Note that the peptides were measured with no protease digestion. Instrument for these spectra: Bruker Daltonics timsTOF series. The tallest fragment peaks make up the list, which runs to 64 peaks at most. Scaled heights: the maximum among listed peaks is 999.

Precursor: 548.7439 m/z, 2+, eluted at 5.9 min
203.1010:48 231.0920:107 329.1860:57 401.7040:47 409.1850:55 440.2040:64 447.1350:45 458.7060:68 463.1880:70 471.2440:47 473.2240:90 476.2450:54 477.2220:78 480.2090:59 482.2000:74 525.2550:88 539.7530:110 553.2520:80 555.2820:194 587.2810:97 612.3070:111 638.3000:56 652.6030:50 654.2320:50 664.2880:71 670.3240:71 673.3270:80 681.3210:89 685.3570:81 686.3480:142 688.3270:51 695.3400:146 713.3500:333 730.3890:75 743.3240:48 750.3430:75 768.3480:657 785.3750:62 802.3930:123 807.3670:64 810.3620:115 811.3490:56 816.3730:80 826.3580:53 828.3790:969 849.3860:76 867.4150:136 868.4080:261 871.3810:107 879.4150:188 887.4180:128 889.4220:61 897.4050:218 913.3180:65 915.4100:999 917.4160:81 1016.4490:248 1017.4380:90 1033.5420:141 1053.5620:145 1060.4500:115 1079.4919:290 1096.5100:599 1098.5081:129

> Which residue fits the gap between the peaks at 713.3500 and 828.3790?
Between the peaks lies a gap of 115.0290, matching aspartate (D), for which the residue mass is 115.0269.

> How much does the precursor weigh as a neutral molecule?
Take the m/z, subtract 1.00728, multiply what remains by 2, and you get 1095.473 Da.

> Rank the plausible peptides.
1) ATRPEGTDSY | high

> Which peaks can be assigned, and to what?
329.1860 is b3 | 555.2820 is b5 | 612.3070 is b6 | 713.3500 is b7 | 828.3790 is b8 | 915.4100 is b9 | 695.3400 is b7-18 | 810.3620 is b8-18 | 811.3490 is b8-17 | 897.4050 is b9-18 | 685.3570 is a7 | 887.4180 is a9
Apparently also in the isolation window: TEVSQKENY (2+), giving 231.0920 is b2 | 553.2520 is y4 | 681.3210 is y5 | 768.3480 is y6 | 802.3930 is b7 | 867.4150 is y7